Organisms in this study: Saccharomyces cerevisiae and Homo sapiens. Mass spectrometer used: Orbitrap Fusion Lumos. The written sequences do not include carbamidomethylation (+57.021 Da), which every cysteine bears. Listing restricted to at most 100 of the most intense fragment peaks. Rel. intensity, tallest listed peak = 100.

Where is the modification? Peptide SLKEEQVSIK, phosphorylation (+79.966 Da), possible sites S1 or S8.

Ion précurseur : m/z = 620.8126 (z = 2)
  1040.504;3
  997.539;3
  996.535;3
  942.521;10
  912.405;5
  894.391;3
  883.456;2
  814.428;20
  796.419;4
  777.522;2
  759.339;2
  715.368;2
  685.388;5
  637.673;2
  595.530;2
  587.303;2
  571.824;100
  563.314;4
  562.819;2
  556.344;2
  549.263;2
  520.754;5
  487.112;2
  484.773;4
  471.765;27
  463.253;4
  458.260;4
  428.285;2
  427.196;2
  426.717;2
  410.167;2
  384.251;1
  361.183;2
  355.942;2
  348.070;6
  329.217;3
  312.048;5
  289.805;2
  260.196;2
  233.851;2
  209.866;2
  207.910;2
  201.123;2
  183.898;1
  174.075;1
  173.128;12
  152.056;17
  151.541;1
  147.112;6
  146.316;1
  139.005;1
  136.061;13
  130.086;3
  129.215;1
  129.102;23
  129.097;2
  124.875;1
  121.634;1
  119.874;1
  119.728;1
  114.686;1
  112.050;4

The observation of b4 at 458.260, y8^2 at 520.754 and y7 at 912.405 is consistent with S8 and inconsistent with S1. Site = S8; peptide = SLKEEQVS[+79.9663]IK.

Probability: 99%
Peak annotations: [(571.824, "parent-98^2"), (471.765, "y8-98^2"), (129.102, "y1-18"), (814.428, "b7"), (173.128, "a2"), (942.521, "y8-98"), (147.112, "y1"), (685.388, "y6-98"), (520.754, "y8^2"), (912.405, "y7"), (796.419, "b7-18"), (458.260, "b4"), (894.391, "y7-18"), (997.539, "b9-98 13C"), (996.535, "b9-98"), (329.217, "b3"), (130.086, "y1-17"), (1040.504, "y8"), (201.123, "b2"), (883.456, "b8-98"), (428.285, "y4-98"), (556.344, "y5-98"), (587.303, "b5"), (260.196, "y2"), (427.196, "y3"), (410.167, "y3-17")]